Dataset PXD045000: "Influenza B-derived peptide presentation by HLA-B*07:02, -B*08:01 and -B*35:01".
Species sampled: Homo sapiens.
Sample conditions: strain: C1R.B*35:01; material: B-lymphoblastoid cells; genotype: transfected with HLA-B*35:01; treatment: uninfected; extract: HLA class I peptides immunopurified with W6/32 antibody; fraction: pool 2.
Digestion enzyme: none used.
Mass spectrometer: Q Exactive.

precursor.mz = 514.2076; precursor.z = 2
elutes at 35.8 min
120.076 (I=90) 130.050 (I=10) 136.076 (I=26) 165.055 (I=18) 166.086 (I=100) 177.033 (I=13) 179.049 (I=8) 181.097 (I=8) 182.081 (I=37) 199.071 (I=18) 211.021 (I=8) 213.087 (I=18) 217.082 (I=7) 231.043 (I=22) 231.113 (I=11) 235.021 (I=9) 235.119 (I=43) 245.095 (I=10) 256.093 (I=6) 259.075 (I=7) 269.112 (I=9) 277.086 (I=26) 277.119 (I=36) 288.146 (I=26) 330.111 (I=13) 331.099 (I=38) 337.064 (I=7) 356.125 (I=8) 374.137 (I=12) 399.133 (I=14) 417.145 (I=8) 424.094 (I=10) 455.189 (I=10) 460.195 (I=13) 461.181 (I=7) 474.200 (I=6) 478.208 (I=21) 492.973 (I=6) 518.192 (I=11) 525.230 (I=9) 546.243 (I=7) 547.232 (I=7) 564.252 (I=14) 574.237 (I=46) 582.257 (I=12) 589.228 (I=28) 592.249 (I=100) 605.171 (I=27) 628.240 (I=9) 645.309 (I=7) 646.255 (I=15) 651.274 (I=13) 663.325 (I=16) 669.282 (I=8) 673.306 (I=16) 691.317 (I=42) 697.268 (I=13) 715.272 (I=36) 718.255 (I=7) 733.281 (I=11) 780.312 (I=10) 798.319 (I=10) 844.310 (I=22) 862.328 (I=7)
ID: M(+15.99)PESGAGSEF
Reliability: very strong, 99%
PTMs: oxidation on M1; Molecular formula: C42H62N10O18S; Intensity explained: 26%; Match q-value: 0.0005; Taxon: Homo sapiens; Precursor neutral mass: 1026.401 Da
Fragment matches:
166.086,y(1)
181.097,b(2)-64
245.095,b(2)
277.119,y(2)-18
356.125,b(3)-18
374.137,b(3)
518.192,b(5)
525.230,b(6)-64
589.228,b(6)
628.240,b(7)-18
646.255,b(7)
669.282,b(8)-64
715.272,b(8)-18
733.281,b(8)
844.310,b(9)-18
862.328,b(9)